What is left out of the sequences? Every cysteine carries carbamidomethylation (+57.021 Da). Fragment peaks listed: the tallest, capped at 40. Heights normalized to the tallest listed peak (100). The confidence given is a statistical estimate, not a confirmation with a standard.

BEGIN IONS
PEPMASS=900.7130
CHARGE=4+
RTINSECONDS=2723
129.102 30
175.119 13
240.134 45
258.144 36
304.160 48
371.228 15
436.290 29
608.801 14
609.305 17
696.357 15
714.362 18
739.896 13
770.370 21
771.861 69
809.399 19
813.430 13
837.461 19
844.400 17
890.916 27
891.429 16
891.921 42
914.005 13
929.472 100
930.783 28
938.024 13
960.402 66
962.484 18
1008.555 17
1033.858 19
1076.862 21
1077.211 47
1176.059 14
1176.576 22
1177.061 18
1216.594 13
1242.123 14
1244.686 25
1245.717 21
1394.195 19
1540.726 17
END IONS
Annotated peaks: {"175.12": "y1", "240.13": "b3-18", "258.14": "b3", "304.16": "y2", "371.23": "b4", "436.29": "int PPIK", "608.80": "y9(2+)", "609.31": "y9(2+) M+1", "696.36": "b7-18", "714.36": "b7", "771.86": "y12(2+)", "813.43": "b8", "929.47": "y23(3+)", "960.40": "y7", "962.48": "y24(3+)", "1033.86": "y26(3+)", "1076.86": "y27(3+)", "1176.06": "y19(2+)", "1216.59": "y9"}
Match: GSLLEDVVPPIKPPKEIEDPNDKKPEEWDER with an M+1 precursor
Posterior probability: 0.90
Monoisotopic mass: 3597.8203 Da
From protein: Calmegin (CLGN, O14967)
Organism: Homo sapiens

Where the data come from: The sample material stems from Homo sapiens. Proteolysis: trypsin. The spectra were recorded with HCD fragmentation.